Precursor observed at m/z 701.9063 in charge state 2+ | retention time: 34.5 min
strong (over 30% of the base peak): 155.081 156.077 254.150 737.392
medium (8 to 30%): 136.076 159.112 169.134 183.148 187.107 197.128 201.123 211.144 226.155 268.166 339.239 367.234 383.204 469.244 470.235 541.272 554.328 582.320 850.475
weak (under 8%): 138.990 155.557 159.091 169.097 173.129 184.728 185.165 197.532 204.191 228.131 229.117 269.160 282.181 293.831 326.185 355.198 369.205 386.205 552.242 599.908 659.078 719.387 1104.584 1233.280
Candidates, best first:
* VSLPGVLPVASGGIH | 0.99
Theoretical neutral mass: 1401.7980 Da; Share of listed intensity explained: 55%; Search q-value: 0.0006; Neutral mass: 1401.798 Da
Peak assignments: 156.08 y1, 159.11 a2, 169.10 b2-H2O, 187.11 b2, 254.15 internal PGV, 268.17 internal LPG, 269.16 y2, 282.18 b3-H2O, 326.19 y3, 355.20 internal SLPG, 367.23 internal LPGV, 369.21 y8++, 383.20 y4, 470.24 y5, 541.27 y6, 719.39 y8-H2O, 737.39 y8, 850.48 y9

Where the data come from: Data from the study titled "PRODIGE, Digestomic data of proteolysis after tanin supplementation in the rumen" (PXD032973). Organism(s): Medicago x varia. The peptides went into the measurement without being digested by a protease.